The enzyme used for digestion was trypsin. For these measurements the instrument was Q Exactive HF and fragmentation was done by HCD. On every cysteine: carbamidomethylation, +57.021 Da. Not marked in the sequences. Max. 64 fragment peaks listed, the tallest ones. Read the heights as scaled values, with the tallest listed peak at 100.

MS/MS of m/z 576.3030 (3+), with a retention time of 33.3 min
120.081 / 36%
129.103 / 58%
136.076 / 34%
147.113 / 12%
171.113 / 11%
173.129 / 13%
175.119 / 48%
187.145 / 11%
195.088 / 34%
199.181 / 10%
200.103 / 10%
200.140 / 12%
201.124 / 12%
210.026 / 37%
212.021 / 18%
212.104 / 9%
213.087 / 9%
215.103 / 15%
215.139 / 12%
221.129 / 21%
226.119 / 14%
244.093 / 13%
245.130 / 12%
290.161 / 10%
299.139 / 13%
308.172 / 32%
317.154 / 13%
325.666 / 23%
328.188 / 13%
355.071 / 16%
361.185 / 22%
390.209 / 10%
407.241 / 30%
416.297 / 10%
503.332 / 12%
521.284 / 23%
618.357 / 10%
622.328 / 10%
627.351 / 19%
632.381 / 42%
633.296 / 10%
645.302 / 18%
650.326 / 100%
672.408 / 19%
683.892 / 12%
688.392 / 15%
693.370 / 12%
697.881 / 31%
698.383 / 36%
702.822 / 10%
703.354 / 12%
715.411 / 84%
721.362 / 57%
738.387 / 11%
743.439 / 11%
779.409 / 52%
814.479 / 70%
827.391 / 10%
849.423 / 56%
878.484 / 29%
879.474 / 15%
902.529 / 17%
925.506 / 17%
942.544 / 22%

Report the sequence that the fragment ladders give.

The precursor m/z of 576.3030 at charge 3+ translates to a neutral mass of 1725.887 Da.

Start at 19.018 (water plus a proton) and follow the y series from the C-terminus:
y1 175.119: +156.101 = R
y3 416.297: +241.178 = a gap that may be K + L/I (this step gives no order)
y4 503.332: +87.035 = S
y5 632.381: +129.049 = E
y6 779.409: +147.028 = M(+15.99)
y7 878.484: +99.075 = V
What remains between the final y ion and the whole peptide (MH+)? 848.41 = a gap (residues unknown)

The b series goes from the N-terminus, and its starting value is a proton (1.007):
b2 195.088: +194.081 = a gap that may be G + H (this step gives no order)
b3 308.172: +113.084 = L/I
b4 407.241: +99.069 = V
b5 521.284: +114.043 = N
b6 650.326: +129.042 = E
b7 721.362: +71.036 = A
b8 849.423: +128.061 = Q

That gives [194.081 Da]LVNEAQVM[Oxidation]ES[241.178 Da]R; these steps do not settle the rest. L is written for L/I.

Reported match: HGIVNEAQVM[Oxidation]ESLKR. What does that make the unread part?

194.081: HG, 194.080 by calculation
241.178: LK, 241.179 by calculation
Its calculated mass is 1725.883 Da, and the precursor gives 1725.887.

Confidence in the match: almost certain
Peak assignments:
internal GI	171.11
internal SL-28	173.13
y1	175.12
b2	195.09
internal AQ	200.10
y3-17^2	200.14
internal SL	201.12
internal NE	244.09
b3-18	290.16
b3	308.17
b6-17^2	317.15
b6^2	325.67
b7^2	361.19
y6^2	390.21
b4	407.24
y3	416.30
y4	503.33
b5	521.28
a6	622.33
y5	632.38
b6-17	633.30
b6	650.33
a7	693.37
b7-18	703.35
y6-64	715.41
b7	721.36
y6	779.41
y7-64	814.48
b8	849.42
y7	878.48
y8-64	942.54